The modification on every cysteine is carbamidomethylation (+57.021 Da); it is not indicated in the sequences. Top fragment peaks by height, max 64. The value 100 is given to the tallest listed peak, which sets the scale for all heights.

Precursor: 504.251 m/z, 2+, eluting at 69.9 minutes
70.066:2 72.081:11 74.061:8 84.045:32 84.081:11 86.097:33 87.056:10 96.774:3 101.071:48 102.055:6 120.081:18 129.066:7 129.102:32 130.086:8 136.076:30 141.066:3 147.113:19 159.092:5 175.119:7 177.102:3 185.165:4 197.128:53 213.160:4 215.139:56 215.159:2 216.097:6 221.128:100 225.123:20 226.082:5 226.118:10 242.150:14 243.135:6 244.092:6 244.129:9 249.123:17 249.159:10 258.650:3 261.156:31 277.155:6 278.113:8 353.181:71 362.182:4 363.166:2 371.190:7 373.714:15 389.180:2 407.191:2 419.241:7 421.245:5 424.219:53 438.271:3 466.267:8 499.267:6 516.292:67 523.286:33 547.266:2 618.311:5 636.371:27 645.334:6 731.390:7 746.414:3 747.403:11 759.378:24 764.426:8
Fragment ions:
70.066  Imm-P
74.061  a1
84.045  Imm-E-H2O
87.056  Imm-N
102.055  Imm-E
120.081  Imm-F
175.119  y1
221.128  a2
249.123  b2
258.650  y4++
363.166  b3
371.190  y6-H2O++
419.241  y3
499.267  y4-NH3
516.292  y4
645.334  y5
759.378  y6
Best match: TFNEPPFR (prob. 99%)
Matched intensity: 31%
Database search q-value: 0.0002
Measured neutral mass: 1006.487 Da
Likely interfering peptide: ELQLVYNK/2 at m/z 503.78, with y1 147.113, b2 243.135, y2 261.156, y3 424.219, y4 523.286, y5 636.371, y6 764.426

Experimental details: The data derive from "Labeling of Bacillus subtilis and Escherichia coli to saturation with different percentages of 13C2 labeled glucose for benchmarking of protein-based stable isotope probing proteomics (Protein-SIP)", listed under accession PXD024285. Species listed for the study: Escherichia coli and Bacillus subtilis subsp. subtilis 6051-HGW. Benchmark for protein-based stable isotope probing: Escherichia coli and Bacillus subtilis pure cultures were grown to saturation labeling with glucose in which 0 to 10% was replaced by single-carbon labeled 13C2 glucose (eight levels, triplicate cultures). Proteomes were measured to test algorithms estimating 13C content of peptides. Recorded for this sample: strain: K12; material: cells; medium: M9 minimal medium with glucose; treatment: glucose-2-13C labeling; dose: 0% 13C2 glucose (natural abundance). Digestion protease: trypsin. The peptide ions were fragmented by HCD; the mass spectrometer was Q Exactive Plus.